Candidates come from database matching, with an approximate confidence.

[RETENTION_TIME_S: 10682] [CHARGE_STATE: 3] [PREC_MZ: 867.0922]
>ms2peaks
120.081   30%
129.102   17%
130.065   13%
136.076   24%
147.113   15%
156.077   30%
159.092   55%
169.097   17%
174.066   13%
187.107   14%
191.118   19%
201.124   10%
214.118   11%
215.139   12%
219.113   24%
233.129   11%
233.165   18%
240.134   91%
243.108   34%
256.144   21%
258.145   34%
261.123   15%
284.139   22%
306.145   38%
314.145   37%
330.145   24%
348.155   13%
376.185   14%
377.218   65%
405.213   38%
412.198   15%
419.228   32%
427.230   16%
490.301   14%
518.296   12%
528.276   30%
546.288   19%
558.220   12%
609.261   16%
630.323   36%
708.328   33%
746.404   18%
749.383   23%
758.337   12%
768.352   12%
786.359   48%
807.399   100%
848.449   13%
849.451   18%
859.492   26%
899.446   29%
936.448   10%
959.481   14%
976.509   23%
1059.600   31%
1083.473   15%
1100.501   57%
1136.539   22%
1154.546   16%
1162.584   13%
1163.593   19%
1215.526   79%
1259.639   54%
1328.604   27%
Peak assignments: 147.113 is y1 +K, 258.145 is y2 +E[Dehydrated], 749.383 is y6, 848.449 is y7 +V, 976.509 is y8 +Q, 1162.584 is y9 +W, 1259.639 is y10 +P, 630.323 is y10^2, 708.328 is b7, 807.399 is b8 +V, 1154.546 is b11 +PYS, 129.102 is y1-H2O, 240.134 is y2-H2O, 959.481 is y8-NH3, 1136.539 is b11-H2O, 330.145 is int. PYS-H2O, 348.155 is int. PYS, 405.213 is int. LQY, 412.198 is int. PWQ, 136.076 is imm Y, 159.092 is imm W
Best hit: VVHGEDAVPYSWPWQVSLQYE[Dehydrated]K
Assignment confidence: 35%
Alternative assignments: another sequence or form (65%)
Observed mass: 2598.255 Da

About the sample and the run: Recorded for this sample: organism: human gut microbiota; material: fecal microbes (stool). The digestion used trypsin. Spectra were acquired by HCD fragmentation; the instrument was Orbitrap Fusion.